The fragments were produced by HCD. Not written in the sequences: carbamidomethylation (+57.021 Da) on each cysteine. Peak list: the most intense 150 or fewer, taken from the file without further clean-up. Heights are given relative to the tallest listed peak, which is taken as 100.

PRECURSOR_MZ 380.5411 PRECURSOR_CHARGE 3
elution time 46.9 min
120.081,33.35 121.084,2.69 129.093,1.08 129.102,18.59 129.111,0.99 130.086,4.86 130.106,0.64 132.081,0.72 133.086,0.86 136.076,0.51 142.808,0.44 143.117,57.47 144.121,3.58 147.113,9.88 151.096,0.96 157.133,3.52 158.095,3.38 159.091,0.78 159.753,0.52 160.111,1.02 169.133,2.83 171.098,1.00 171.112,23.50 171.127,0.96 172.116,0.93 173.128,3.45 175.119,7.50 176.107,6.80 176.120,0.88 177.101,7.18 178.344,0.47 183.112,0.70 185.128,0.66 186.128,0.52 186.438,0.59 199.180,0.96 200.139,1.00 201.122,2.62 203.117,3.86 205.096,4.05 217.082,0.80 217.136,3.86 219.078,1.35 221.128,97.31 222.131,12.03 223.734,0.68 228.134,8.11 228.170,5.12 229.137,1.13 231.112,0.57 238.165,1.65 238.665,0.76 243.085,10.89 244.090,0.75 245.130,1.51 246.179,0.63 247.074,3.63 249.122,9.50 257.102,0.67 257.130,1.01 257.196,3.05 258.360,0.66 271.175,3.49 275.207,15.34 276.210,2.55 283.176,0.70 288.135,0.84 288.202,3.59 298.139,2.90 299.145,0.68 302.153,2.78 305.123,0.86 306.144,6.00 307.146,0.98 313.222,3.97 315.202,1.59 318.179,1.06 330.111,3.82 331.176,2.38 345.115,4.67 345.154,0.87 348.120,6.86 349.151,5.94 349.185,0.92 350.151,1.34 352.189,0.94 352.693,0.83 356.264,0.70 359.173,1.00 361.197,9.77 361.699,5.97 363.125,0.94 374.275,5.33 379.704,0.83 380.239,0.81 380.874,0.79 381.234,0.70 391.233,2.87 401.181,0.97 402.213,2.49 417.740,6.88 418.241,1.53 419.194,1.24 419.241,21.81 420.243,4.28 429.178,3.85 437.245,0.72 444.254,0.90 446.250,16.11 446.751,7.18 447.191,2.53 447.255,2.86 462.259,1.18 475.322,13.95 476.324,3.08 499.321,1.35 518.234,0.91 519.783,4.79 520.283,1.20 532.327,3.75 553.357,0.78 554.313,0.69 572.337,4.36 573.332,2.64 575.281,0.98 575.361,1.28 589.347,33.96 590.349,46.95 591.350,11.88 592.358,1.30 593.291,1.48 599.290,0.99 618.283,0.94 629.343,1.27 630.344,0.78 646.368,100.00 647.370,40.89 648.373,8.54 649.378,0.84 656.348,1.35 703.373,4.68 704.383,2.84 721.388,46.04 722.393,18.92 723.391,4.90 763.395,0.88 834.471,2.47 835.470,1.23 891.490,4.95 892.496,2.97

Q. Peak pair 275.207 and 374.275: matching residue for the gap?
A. The peaks are 99.068 apart, matching valine (V) with residue mass 99.068.

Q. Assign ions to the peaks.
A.
147.113 y1
275.207 y2
374.275 y3
475.322 y4
238.165 y4^2
590.349 y5
721.388 y6
361.197 y6^2
834.471 y7
417.740 y7^2
891.490 y8
446.250 y8^2
519.783 y9^2
249.122 b2
306.144 b3
129.102 y1-H2O
130.086 y1-NH3
257.196 y2-H2O
356.264 y3-H2O
572.337 y5-H2O
703.373 y6-H2O
352.189 y6-H2O^2
437.245 y8-H2O^2
231.112 b2-H2O
288.135 b3-H2O
221.128 a2
143.117 internal GL-CO
171.112 internal GL
173.128 internal TV-CO
177.101 internal FG-CO
183.112 internal TV-H2O
201.122 internal TV
205.096 internal FG
217.082 internal DT
217.136 internal LM-CO
219.078 internal MD-CO
228.170 internal VK
245.130 internal LM
247.074 internal MD
302.153 internal GLM
318.179 internal FGL
330.111 internal MDT-H2O
348.120 internal MDT
447.191 internal MDTV
120.081 immonium F
121.084 immonium F iso1
130.106 y1-H2O iso1
144.121 internal GL-CO iso1
172.116 internal GL iso1
222.131 a2 iso1
238.665 y4^2 iso1
276.210 y2 iso1
307.146 b3 iso1
352.693 y6-H2O^2 iso1
361.699 y6^2 iso1
418.241 y7^2 iso1
446.751 y8^2 iso1
447.255 y8^2 iso2
476.324 y4 iso1
520.283 y9^2 iso1
591.350 y5 iso1
592.358 y5 iso2
722.393 y6 iso1
723.391 y6 iso2
835.470 y7 iso1
892.496 y8 iso1

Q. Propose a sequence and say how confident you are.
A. TFGLMDTVKK
Confidence: 99%

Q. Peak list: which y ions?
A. y1, y2, y3, y4, y5, y6, y7, y8 and y9.